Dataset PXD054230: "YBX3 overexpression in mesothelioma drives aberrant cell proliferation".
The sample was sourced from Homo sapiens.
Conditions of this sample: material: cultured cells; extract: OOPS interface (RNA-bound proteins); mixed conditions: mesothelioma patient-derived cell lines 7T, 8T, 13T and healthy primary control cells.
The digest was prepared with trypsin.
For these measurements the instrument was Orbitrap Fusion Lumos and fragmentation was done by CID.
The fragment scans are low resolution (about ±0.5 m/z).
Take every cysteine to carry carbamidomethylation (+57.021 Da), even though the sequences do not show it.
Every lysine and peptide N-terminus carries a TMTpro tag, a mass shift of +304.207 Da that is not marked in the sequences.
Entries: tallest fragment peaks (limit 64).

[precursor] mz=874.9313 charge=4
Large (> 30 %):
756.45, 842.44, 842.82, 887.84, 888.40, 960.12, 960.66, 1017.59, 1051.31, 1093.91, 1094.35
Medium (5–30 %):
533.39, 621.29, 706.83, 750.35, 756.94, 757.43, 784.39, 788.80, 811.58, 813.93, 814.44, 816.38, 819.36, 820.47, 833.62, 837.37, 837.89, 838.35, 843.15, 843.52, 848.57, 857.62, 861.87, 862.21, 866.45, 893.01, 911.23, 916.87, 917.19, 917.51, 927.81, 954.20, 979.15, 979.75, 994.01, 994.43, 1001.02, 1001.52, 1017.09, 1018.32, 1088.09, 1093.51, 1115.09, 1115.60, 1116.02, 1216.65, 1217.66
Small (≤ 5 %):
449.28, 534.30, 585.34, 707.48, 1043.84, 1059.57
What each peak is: 449.28 = y4, 621.29 = y6, 750.35 = y7, 837.37 = y8, 857.62 = y13 2+, 585.34 = b5 2+, 756.45 = b8 2+, 842.44 = b10 2+, 887.84 = b16 3+, 1093.51 = b22 3+, 819.36 = y8-H2O, 813.93 = y12 2+ or b9 2+
Match: ESDTKNEVNGTSEDIKSEGDTQSN (confidence 90%)
Error: -8.8 ppm
Neutral mass: 3495.696 Da